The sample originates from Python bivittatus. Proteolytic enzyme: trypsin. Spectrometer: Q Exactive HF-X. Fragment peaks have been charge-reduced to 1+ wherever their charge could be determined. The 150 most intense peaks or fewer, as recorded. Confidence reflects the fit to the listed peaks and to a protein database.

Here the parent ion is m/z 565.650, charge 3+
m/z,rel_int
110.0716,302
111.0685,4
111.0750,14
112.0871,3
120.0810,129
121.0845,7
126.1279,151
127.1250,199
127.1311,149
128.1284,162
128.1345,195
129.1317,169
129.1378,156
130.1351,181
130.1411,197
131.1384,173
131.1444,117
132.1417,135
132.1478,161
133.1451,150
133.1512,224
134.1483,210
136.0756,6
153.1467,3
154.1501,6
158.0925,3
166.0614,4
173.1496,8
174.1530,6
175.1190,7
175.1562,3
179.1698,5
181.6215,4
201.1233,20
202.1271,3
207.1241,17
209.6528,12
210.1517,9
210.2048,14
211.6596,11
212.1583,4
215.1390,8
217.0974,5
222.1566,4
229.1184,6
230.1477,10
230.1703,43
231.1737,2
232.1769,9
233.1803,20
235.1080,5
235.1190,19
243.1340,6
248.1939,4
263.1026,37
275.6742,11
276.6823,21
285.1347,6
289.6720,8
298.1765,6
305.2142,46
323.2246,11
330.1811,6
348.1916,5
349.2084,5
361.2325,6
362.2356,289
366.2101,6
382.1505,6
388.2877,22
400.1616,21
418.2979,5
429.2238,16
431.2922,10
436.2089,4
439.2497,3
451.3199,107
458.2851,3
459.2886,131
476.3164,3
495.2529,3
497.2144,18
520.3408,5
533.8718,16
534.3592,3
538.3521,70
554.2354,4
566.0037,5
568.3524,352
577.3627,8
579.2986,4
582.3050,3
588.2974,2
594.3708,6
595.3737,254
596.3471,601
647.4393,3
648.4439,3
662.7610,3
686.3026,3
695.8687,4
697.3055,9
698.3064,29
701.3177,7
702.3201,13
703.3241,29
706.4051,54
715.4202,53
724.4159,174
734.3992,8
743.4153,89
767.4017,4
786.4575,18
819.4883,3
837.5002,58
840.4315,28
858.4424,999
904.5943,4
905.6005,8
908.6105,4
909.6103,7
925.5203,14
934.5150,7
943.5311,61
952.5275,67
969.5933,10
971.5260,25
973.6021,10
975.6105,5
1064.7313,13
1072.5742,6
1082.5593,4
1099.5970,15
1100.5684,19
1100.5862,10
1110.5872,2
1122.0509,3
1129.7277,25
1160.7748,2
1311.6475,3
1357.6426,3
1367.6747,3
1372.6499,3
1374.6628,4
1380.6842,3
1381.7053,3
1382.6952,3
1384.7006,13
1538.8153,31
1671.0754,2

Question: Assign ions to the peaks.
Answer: 110.0716 immonium H; 111.0750 immonium H isotope; 120.0810 immonium F; 121.0845 immonium F isotope; 126.1279 reporter ion; 127.1250 reporter ion; 127.1311 reporter ion; 128.1284 reporter ion; 128.1345 reporter ion; 129.1317 reporter ion; 129.1378 reporter ion; 130.1351 reporter ion; 130.1411 reporter ion; 131.1384 reporter ion; 131.1444 reporter ion; 132.1417 reporter ion; 132.1478 reporter ion; 133.1451 reporter ion; 133.1512 reporter ion; 134.1483 reporter ion; 201.1233 internal DI-CO; 202.1271 internal DI-CO isotope; 207.1241 internal PH-CO; 215.1390 internal IE-CO; 229.1184 internal DI; 235.1080 internal FD-CO; 235.1190 internal PH; 243.1340 internal IE; 263.1026 internal FD; 285.1347 internal HF; 289.6720 b3-H2O++; 305.2142 cleaved tag; 362.2356 b1; 400.1616 internal HFD; 431.2922 a2; 451.3199 y1; 459.2886 b2; 497.2144 internal PHFD; 520.3408 y2-H2O; 538.3521 y2; 568.3524 a3; 577.3627 y3-H2O; 579.2986 b8++; 595.3737 y3; 596.3471 b3; 706.4051 y4-H2O; 715.4202 a4; 724.4159 y4; 743.4153 b4; 819.4883 y5-H2O; 837.5002 y5; 840.4315 b5-H2O; 858.4424 b5; 934.5150 y6-H2O; 943.5311 a6; 952.5275 y6; 971.5260 b6; 1072.5742 a7; 1082.5593 b7-H2O; 1099.5970 y7; 1100.5684 b7

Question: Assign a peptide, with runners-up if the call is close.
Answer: (tmtpro)-GPHFDIEGSK(tmtpro)
Reliability: firm, 99%

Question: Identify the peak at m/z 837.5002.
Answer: Peak m/z 837.5002 -> y5: the last 5 residues (IEGSK), charge 1+.